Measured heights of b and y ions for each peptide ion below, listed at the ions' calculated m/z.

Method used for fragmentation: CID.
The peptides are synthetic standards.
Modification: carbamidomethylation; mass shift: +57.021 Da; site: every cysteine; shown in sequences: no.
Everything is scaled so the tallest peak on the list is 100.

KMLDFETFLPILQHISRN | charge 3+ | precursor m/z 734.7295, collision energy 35
244.631 2 b4^2
260.143 2 b2
289.162 3 y2
313.672 6 y5^2
373.227 5 b3
376.194 25 y3
377.701 5 y6^2
382.686 2 b6^2
433.210 3 b7^2
434.243 9 y7^2
488.254 17 b4
489.278 34 y4
490.785 11 y8^2
506.744 2 b8^2
539.312 44 y9^2
563.286 7 b9^2
595.854 11 y10^2
611.812 9 b10^2
626.337 59 y5
635.322 10 b5
668.354 18 b11^2
669.388 26 y11^2
719.912 29 y12^2
754.395 45 y6
764.365 10 b6
784.433 11 y13^2
788.926 5 b13^2
857.967 59 y14^2
865.412 21 b7
867.480 40 y7
913.997 37 b15^2
915.481 37 y15^2
957.513 10 b16^2
972.023 57 y16^2
980.564 86 y8
1012.481 36 b8
1035.564 100 b17^2
1037.543 83 y17^2
1077.616 91 y9
1125.565 51 b9
1190.700 12 y10
1222.618 2 b10
1335.702 12 b11
1337.769 5 y11
1438.817 2 y12
1448.786 5 b12
1576.844 5 b13

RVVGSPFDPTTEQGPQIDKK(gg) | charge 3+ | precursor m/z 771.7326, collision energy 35
252.642 1 y3^2
261.156 7 y1
355.245 3 b3
372.214 1 b7^2
389.251 12 y2
412.267 1 b4
421.740 10 y6^2
429.727 3 b8^2
450.251 5 y7^2
478.253 2 b9^2
499.299 14 b5
504.278 20 y3
514.280 3 y8^2
528.777 3 b10^2
578.801 2 y9^2
596.352 2 b6
617.362 11 y4
629.325 8 y10^2
643.822 5 b12^2
679.849 2 y11^2
707.852 9 b13^2
728.376 100 y12^2
736.362 20 b14^2
743.420 15 b7
745.420 4 y5
785.889 3 y13^2
842.473 28 y6
848.918 3 b16^2
858.447 86 b8
859.423 27 y14^2
899.495 46 y7
905.460 8 b17^2
907.950 6 y15^2
955.500 2 b9
962.974 10 b18^2
979.976 2 y17^2
1027.021 4 b19^2
1027.553 9 y8
1029.510 2 y18^2
1056.547 8 b10
1156.596 5 y9
1157.595 7 b11
1257.643 3 y10
1286.638 7 b12
1358.691 1 y11
1414.696 6 b13
1455.744 1 y12
1471.718 5 b14

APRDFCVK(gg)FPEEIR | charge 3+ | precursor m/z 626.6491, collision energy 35
288.203 12 y2
322.174 13 y5^2
325.198 2 b3
374.166 4 b6^2
395.708 9 y6^2
417.246 6 y3
423.700 3 b7^2
440.225 9 b4
516.777 19 y7^2
544.769 52 b8^2
546.288 8 y4
566.311 7 y8^2
587.294 8 b5
618.303 43 b9^2
643.341 100 y5
646.327 1 y9^2
666.830 3 b10^2
719.861 10 y10^2
731.351 3 b11^2
747.324 11 b6
777.375 2 y11^2
790.409 67 y6
795.872 23 b12^2
846.393 46 b7
852.414 5 b13^2
1032.547 9 y7
1088.531 5 b8
1131.616 1 y8
1235.599 5 b9